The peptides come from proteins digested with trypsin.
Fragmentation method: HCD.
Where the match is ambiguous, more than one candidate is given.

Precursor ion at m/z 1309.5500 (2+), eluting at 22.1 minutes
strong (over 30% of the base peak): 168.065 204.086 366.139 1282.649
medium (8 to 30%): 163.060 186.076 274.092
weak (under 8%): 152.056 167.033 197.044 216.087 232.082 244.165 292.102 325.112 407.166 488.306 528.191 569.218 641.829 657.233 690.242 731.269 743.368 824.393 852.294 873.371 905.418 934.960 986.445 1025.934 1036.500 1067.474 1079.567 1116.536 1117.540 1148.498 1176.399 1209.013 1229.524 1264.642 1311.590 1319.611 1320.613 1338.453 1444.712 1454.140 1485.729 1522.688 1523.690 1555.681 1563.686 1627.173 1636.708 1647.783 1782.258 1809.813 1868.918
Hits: unassigned
Precursor neutral mass: 2617.085 Da